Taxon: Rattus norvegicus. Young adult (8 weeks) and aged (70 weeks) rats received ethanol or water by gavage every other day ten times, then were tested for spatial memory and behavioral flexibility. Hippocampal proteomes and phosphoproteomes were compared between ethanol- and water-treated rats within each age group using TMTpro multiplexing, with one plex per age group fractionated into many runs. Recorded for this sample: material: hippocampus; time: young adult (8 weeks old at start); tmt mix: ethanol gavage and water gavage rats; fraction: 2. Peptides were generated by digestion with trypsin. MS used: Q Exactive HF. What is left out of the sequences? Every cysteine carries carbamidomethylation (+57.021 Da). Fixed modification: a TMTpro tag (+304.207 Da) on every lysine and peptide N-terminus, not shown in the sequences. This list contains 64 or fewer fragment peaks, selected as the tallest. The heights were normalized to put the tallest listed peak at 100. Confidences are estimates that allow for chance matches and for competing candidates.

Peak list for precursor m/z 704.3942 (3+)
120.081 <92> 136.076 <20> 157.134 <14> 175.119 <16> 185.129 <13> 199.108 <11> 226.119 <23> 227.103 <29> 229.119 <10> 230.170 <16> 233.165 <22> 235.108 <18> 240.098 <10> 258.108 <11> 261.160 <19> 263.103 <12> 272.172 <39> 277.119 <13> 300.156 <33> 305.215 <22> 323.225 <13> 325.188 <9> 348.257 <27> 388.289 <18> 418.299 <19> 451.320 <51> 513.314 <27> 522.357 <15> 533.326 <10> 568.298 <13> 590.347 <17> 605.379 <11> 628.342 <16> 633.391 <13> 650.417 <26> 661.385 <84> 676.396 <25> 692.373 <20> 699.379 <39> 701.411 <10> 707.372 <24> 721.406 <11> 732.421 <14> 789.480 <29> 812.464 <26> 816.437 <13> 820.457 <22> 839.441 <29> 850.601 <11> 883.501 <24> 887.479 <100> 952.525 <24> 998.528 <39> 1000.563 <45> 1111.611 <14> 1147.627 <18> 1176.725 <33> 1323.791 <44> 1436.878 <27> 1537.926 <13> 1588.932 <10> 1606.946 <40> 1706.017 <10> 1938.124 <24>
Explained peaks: 175.12: y1 | 272.17: y2 | 513.31: y4 | 628.34: y5 | 699.38: y6 | 812.46: y7 | 883.50: y8 | 998.53: y9 | 1111.61: y10 | 418.30: b1 | 533.33: b2 | 590.35: b3 | 661.39: b4 | 887.48: b6 | 1000.56: b7 | 633.39: a4 | 226.12: int. GAP | 300.16: int. LDA | 568.30: int. PELLD | 305.22: tag ion
Suggested sequence: LDGAPELLDALADQLPR
Estimated confidence: 99%
Mods: only the fixed ones
Molecular formula: C87[13C]7H156N22[15N]2O30
Bond coverage: 14 of 16
From protein: Fibrinogen C domain containing 1 (Fibcd1, D4ADA1)
Position in protein: 128-144